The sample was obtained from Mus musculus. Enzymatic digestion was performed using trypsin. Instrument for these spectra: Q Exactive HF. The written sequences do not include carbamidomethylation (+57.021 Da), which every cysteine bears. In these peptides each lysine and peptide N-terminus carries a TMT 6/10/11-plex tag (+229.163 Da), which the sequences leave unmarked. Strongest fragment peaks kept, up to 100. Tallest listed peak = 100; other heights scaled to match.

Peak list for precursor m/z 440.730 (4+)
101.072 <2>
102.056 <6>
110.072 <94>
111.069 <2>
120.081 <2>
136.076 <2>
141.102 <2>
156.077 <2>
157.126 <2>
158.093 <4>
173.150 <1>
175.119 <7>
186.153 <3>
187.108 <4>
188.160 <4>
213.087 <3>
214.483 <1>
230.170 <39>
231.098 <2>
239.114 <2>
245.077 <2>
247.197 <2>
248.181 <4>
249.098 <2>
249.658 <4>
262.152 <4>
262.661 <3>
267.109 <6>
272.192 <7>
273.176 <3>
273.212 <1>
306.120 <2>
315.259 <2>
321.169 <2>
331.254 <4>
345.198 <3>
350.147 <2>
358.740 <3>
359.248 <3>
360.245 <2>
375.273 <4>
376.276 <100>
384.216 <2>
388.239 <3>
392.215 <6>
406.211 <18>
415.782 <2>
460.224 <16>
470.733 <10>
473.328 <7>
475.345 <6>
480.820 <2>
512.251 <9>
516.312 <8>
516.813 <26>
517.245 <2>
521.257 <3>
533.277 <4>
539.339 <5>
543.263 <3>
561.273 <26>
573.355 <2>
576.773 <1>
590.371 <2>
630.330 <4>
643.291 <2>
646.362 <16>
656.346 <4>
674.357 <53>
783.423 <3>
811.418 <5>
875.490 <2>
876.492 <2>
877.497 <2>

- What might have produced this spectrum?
  DDTLHETEDVK [high]

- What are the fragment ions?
  102.056 is immonium E; 110.072 is immonium H; 213.087 is internal ET-H2O; 230.170 is tag ion; 231.098 is internal ET; 239.114 is internal HE-CO; 245.077 is internal ED; 249.098 is internal HE-H2O; 267.109 is internal HE; 345.198 is b1+; 359.248 is y1-NH3+; 376.276 is y1+; 406.211 is b5++; 460.224 is b2+; 470.733 is b6++; 475.345 is y2+; 512.251 is b7-H2O++; 521.257 is b7++; 533.277 is a3+; 543.263 is b3-H2O+; 561.273 is b3+; 576.773 is b8-H2O++; 590.371 is y3+; 643.291 is b9++; 646.362 is a4+; 656.346 is b4-H2O+; 674.357 is b4+; 783.423 is a5+; 811.418 is b5+

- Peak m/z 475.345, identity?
  m/z 475.345 is y2+: the last 2 residues (VK), charge 1+.